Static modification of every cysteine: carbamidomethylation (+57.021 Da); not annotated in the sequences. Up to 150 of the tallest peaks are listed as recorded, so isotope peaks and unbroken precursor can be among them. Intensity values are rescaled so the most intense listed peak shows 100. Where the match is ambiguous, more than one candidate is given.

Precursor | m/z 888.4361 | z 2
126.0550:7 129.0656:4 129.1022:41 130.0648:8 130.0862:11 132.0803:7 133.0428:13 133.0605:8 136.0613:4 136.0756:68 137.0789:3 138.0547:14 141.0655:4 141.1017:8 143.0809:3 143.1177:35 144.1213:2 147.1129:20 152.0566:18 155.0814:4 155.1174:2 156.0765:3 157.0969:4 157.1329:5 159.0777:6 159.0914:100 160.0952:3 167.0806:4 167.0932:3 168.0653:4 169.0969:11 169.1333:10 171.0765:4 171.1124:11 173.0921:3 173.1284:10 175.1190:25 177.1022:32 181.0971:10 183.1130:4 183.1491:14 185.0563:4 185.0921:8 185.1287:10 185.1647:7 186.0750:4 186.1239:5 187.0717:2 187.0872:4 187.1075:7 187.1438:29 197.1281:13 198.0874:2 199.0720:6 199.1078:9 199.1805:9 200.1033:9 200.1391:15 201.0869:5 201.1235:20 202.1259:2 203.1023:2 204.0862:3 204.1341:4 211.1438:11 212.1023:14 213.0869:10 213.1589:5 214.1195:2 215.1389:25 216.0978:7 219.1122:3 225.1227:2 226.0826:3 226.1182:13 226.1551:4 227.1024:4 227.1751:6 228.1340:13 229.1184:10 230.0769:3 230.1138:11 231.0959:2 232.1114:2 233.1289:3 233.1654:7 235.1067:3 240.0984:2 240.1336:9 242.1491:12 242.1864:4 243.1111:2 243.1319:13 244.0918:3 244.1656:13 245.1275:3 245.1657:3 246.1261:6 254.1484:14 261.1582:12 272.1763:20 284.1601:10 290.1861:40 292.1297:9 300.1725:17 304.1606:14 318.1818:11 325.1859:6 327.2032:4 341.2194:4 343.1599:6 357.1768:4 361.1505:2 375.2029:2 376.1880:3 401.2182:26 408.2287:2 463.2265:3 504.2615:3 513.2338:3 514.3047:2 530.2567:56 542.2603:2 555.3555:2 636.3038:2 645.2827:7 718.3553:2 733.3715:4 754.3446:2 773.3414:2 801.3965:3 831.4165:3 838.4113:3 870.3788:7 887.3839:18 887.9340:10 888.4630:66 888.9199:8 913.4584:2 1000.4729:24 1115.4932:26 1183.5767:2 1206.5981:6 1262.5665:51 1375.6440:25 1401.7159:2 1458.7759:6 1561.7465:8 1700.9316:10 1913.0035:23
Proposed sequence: TLWLFDINQDPEER [0.99]
Molecular formula: C80H118N20O26 | Calculated mass: 1774.8526 Da | Mass error: +2.8 ppm | Intensity explained: 28% | Cleavages seen: 10 of 13 | Protein: Arylsulfatase B (Arsb, P50429) | Location: 472-485 | Measured neutral mass: 1774.858 Da
Ion assignments: 159.0914 = immonium W, 160.0952 = immonium W isotope, 175.1190 = y(1), 187.1438 = a(2), 197.1281 = b(2)-H2O, 215.1389 = b(2), 304.1606 = y(2), 343.1599 = internal DIN, 376.1880 = internal LFD, 401.2182 = b(3), 513.2338 = y(4)-NH3, 514.3047 = b(4), 530.2567 = y(4), 645.2827 = y(5), 773.3414 = y(6), 1000.4729 = y(8), 1115.4932 = y(9), 1262.5665 = y(10), 1375.6440 = y(11)

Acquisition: The sample was obtained from Mus musculus. Sample details: strain: NOD; material: pancreatic islets. The proteins had been digested by trypsin. Measured on timsTOF. Fragments with a clear isotope pattern were recalculated as singly charged ions.